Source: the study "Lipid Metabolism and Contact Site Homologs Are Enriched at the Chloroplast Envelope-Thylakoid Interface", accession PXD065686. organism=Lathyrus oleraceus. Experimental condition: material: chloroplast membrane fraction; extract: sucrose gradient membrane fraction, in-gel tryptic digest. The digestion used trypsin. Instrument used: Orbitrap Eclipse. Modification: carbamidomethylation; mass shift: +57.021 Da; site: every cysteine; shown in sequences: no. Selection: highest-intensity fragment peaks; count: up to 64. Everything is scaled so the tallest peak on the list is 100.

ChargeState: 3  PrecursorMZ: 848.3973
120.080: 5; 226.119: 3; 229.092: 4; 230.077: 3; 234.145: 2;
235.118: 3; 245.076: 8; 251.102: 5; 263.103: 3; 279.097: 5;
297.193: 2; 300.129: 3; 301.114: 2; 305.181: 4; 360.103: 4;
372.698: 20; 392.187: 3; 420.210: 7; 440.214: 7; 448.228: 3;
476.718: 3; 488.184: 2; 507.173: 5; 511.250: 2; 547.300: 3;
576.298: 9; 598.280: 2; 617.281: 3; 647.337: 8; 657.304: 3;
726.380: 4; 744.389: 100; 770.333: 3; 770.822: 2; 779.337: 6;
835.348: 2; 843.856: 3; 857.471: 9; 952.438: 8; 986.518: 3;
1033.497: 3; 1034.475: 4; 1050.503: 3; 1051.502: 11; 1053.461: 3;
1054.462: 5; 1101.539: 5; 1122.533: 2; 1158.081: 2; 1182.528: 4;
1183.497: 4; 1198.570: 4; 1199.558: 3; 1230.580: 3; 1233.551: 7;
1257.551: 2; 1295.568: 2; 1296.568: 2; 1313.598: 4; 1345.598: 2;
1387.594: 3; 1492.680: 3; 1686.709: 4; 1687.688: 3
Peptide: NN(+0.98)AGFPHNVVFDEDEIPAGVDASK (about even); alternatively N(+0.98)NAGFPHNVVFDEDEIPAGVDASK (less likely); alternatively NNAGFPHN(+0.98)VVFDEDEIPAGVDASK (less likely)
The site of the modification is ambiguous.
Neutral mass: 2542.170 Da
Fragment assignments (first sequence):
234.145 → y2
305.181 → y3
420.210 → y4
576.298 → y6
647.337 → y7
744.389 → y8
372.698 → y8^2
857.471 → y9
986.518 → y10
1101.539 → y11
1230.580 → y12
1345.598 → y13
1492.680 → y14
230.077 → b2
301.114 → b3
952.438 → b9
476.718 → b9^2
1051.502 → b10
1198.570 → b11
1313.598 → b12
657.304 → b12^2
779.337 → b14^2
1686.709 → b15
843.856 → b15^2
726.380 → y8-18
488.184 → b5-17
835.348 → b8-18
1033.497 → b10-18
1034.475 → b10-17
1295.568 → b12-18
1296.568 → b12-17
770.333 → b14-18^2
770.822 → b14-17^2
226.119 → int(PAG)
235.118 → int(PH)
245.076 → int(DE)
263.103 → int(FD)
360.103 → int(DED)
440.214 → int(PAGVD)
448.228 → int(PHNV)
507.173 → int(FDED)
511.250 → int(PAGVDA)
547.300 → int(PHNVV)
120.080 → imm(F)